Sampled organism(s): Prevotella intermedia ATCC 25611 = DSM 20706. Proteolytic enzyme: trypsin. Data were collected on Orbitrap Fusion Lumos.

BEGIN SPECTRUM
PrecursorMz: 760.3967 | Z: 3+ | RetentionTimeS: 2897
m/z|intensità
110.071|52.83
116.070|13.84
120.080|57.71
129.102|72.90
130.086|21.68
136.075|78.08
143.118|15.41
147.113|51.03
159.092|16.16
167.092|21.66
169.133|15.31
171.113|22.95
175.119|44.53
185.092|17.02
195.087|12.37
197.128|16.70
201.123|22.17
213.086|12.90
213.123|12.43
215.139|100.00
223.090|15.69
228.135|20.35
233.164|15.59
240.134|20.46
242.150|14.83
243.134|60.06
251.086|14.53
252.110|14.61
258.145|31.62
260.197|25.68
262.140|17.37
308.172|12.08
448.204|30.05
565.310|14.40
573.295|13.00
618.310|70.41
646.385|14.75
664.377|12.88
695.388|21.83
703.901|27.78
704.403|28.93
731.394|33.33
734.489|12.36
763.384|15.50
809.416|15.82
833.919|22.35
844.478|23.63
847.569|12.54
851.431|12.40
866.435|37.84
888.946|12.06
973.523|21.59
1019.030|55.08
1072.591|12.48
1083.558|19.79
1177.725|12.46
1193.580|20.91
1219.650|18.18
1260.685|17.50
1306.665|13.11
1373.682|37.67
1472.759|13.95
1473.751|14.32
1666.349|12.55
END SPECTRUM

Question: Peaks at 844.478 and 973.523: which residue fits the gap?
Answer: Gap of 129.045 observed, consistent with residue mass 129.043 for glutamate (E).

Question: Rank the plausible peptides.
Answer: IETGVIH[Carbamidomethyl]VGDEVELLGLGEDK
Reliability: 0.90

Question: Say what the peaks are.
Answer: 147.113: y1 +K, 262.140: y2 +D, 448.204: y4 +GE, 618.310: y6 +GL, 731.394: y7 +L, 844.478: y8 +L, 973.523: y9 +E, 1072.591: y10 +V, 1373.682: y13 +GDE, 1472.759: y14 +V, 833.919: y15++ +H[Carbamidomethyl], 1019.030: y19++, 1083.558: y20++ +E, 243.134: b2 +IE, 1306.665: b12, 129.102: y1-H2O, 130.086: y1-NH3, 215.139: a2, 228.135: internal GLG, 240.134: internal TGV-H2O, 258.145: internal TGV, 110.071: imm. H, 1473.751: y14 M+1

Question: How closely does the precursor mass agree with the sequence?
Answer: Error in ppm: -0.4 (calculated m/z 760.3970).